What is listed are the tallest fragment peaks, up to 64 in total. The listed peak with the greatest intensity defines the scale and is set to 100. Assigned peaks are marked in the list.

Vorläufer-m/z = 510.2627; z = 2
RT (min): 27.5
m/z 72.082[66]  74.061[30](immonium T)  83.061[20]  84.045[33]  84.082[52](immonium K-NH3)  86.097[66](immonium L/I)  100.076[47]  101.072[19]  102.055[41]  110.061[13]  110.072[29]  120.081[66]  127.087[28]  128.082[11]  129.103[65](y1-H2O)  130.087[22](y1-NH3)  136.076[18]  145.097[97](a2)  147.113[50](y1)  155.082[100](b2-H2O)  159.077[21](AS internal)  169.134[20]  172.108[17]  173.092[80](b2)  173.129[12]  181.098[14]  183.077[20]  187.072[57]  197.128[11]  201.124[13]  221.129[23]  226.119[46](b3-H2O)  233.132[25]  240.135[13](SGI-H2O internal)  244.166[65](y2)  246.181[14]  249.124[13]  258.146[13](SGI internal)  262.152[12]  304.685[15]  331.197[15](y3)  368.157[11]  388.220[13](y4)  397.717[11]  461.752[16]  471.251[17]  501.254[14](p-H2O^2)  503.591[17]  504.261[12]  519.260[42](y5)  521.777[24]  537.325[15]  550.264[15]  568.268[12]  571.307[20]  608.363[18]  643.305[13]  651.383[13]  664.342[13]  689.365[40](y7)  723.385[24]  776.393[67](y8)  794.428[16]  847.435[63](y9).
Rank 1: ATASGIMGSPK
Confidence in the match: 0.99
Modifications: none | Theoretical neutral mass: 1018.5117 Da | Precursor error: -0.9 ppm | Matched intensity: 51% | Backbone bonds with an ion: 8 of 10 | Organism: Homo sapiens

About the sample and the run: The sample is from Homo sapiens. Experimental condition: treatment: SP1 motif DNA; method: label-free; digestion: trypsin and LysC. The protease used was trypsin. The peptide ions were fragmented by HCD.